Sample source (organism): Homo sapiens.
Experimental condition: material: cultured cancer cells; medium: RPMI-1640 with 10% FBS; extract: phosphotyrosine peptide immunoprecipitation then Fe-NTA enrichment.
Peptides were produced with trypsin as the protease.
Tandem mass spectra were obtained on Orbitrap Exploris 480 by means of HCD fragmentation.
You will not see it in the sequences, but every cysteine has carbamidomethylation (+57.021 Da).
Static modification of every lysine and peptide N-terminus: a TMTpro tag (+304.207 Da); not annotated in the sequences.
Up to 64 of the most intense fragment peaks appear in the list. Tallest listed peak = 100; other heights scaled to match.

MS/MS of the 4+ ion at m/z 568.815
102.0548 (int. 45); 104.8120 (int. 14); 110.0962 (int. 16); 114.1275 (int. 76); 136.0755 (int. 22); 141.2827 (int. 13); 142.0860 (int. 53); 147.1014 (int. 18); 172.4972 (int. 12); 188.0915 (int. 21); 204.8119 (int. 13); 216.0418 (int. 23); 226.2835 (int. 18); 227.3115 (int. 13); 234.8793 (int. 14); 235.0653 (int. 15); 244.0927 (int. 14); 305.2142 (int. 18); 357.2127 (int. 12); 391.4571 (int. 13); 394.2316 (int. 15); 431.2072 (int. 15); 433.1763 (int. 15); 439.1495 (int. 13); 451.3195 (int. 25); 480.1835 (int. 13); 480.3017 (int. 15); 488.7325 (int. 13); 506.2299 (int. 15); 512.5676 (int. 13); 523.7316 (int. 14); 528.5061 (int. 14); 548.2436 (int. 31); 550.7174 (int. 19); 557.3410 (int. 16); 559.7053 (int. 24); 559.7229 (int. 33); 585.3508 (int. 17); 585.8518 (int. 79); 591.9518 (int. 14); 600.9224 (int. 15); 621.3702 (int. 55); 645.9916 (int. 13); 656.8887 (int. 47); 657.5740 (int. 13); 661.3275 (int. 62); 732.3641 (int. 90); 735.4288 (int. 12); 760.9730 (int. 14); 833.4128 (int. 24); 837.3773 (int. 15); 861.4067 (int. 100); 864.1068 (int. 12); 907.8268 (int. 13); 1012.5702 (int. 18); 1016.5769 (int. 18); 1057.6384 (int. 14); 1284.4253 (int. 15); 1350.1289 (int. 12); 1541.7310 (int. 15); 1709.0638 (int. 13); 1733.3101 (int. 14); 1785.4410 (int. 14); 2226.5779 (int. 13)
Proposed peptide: Y[Phospho]LAEVAAGDDKK [99%]
Formula: C80[13C]21H166N17[15N]6O32P | Matched intensity: 44% | Cleavages seen: 9 of 11 | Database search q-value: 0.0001 | Measured neutral mass: 2271.231 Da | Order taken from the database: D9-K11
Interpreted peaks:
102.0548 (int. 45) "Imm-E"; 104.8120 (int. 14) "?"; 110.0962 (int. 16) "?"; 114.1275 (int. 76) "?"; 136.0755 (int. 22) "Imm-Y"; 141.2827 (int. 13) "?"; 142.0860 (int. 53) "?"; 147.1014 (int. 18) "?"; 172.4972 (int. 12) "?"; 188.0915 (int. 21) "?"; 204.8119 (int. 13) "?"; 216.0418 (int. 23) "Imm-Y(ph)"; 226.2835 (int. 18) "?"; 227.3115 (int. 13) "?"; 234.8793 (int. 14) "?"; 235.0653 (int. 15) "?"; 244.0927 (int. 14) "internal AGD"; 305.2142 (int. 18) "whole tag"; 357.2127 (int. 12) "?"; 391.4571 (int. 13) "?"; 394.2316 (int. 15) "?"; 431.2072 (int. 15) "?"; 433.1763 (int. 15) "?"; 439.1495 (int. 13) "?"; 451.3195 (int. 25) "y1"; 480.1835 (int. 13) "?"; 480.3017 (int. 15) "?"; 488.7325 (int. 13) "?"; 506.2299 (int. 15) "?"; 512.5676 (int. 13) "?"; 523.7316 (int. 14) "?"; 528.5061 (int. 14) "?"; 548.2436 (int. 31) "b1"; 550.7174 (int. 19) "?"; 557.3410 (int. 16) "y4^2"; 559.7053 (int. 24) "?"; 559.7229 (int. 33) "?"; 585.3508 (int. 17) "?"; 585.8518 (int. 79) "y5^2"; 591.9518 (int. 14) "?"; 600.9224 (int. 15) "?"; 621.3702 (int. 55) "y6^2"; 645.9916 (int. 13) "?"; 656.8887 (int. 47) "y7^2"; 657.5740 (int. 13) "?"; 661.3275 (int. 62) "b2"; 732.3641 (int. 90) "b3"; 735.4288 (int. 12) "?"; 760.9730 (int. 14) "?"; 833.4128 (int. 24) "a4"; 837.3773 (int. 15) "?"; 861.4067 (int. 100) "b4"; 864.1068 (int. 12) "?"; 907.8268 (int. 13) "?"; 1012.5702 (int. 18) "?"; 1016.5769 (int. 18) "?"; 1057.6384 (int. 14) "?"; 1284.4253 (int. 15) "?"; 1350.1289 (int. 12) "?"; 1541.7310 (int. 15) "?"; 1709.0638 (int. 13) "?"; 1733.3101 (int. 14) "?"; 1785.4410 (int. 14) "?"; 2226.5779 (int. 13) "?"